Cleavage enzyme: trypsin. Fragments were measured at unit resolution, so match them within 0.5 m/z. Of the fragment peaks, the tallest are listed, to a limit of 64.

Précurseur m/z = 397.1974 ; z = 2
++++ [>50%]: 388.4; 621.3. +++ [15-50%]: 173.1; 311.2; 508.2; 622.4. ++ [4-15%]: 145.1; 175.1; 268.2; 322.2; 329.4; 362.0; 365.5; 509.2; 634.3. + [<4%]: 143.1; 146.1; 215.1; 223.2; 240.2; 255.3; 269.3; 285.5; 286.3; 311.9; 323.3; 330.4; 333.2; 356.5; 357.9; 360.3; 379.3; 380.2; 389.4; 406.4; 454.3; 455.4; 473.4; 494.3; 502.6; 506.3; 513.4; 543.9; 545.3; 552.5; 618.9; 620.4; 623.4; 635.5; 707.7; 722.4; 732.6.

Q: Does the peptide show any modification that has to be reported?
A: Yes, as follows: oxidation on M6.

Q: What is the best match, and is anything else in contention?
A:
1. ATIDAM[Oxidation]R | 98%

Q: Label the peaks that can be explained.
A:
a2	145.1
b2	173.1
y1	175.1
b3-H2O	268.2
y5++	311.2
y2	322.2
y6++	362.0
prec-H2O++	388.4
b5-H2O	454.3
y4	508.2
y4 13C	509.2
y5	621.3
y5 13C	622.4